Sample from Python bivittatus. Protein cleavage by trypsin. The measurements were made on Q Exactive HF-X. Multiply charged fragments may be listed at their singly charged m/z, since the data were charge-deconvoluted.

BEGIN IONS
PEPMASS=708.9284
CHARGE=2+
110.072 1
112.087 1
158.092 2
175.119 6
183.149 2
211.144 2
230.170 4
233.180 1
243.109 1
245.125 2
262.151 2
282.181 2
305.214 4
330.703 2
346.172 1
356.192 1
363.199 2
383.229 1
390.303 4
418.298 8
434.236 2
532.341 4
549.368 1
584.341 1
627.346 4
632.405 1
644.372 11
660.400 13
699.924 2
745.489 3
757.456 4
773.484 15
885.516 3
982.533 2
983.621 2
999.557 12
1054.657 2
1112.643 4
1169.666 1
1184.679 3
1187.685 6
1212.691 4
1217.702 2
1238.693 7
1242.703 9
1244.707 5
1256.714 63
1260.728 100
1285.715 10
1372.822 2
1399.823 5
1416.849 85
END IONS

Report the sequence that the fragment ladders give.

Converting the precursor at m/z 708.9284 (2+) to neutral mass gives 1415.842 Da.

The y-ion series, read from the C-terminus, with a start of 19.018 (water plus a proton):
y1 175.119: +156.101 = R
y2 262.151: +87.032 = S
y3 363.199: +101.048 = T
y4 434.236: +71.037 = A
y6 644.372: +210.136 = possibly L/I + P
y7 757.456: +113.084 = L/I
y8 885.516: +128.060 = Q
y9 999.557: +114.041 = N
From the end of the y ladder to the whole peptide (MH+): 417.29 = L/I with the terminal +304.21

b ladder as read from the N-terminus, with a proton (1.007) as the base:
b1 418.298: +417.291 = L/I with the terminal +304.21
b2 532.341: +114.043 = N
b3 660.400: +128.059 = Q
b4 773.484: +113.084 = L/I
b6 983.621: +210.137 = possibly L/I + P
b7 1054.657: +71.036 = A
Remaining mass between the last b ion and MH+ - H2O: 344.18 = a gap (residues unknown)

The steps fix [+304.2071]-LNQL(210.137 Da)ATSR, where a mass stands for residues that they leave open. I and L are not distinguished.

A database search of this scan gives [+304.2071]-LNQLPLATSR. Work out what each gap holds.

PL accounts for the 210.137 gap (calc. 210.137).
Its calculated mass is 1415.842 Da, and the precursor gives 1415.842.

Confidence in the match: 99%
Peak assignments:
m/z 1416.849: p+
m/z 773.484: b4+
m/z 660.400: b3+
m/z 999.557: y9+
m/z 644.372: y6+
m/z 418.298: b1+
m/z 175.119: y1+
m/z 757.456: y7+
m/z 305.214: cleaved tag
m/z 627.346: y6-NH3+
m/z 390.303: a1+
m/z 532.341: b2+
m/z 885.516: y8+
m/z 745.489: a4+
m/z 282.181: internal PLA
m/z 983.621: b6+
m/z 699.924: p-H2O++
m/z 982.533: y9-NH3+
m/z 245.125: y2-NH3+
m/z 1054.657: b7+
m/z 363.199: y3+
m/z 434.236: y4+
m/z 158.092: y1-NH3+
m/z 262.151: y2+
m/z 632.405: a3+
m/z 346.172: y3-NH3+
m/z 356.192: internal NQL
m/z 383.229: internal PLAT
m/z 112.087: imm R-NH3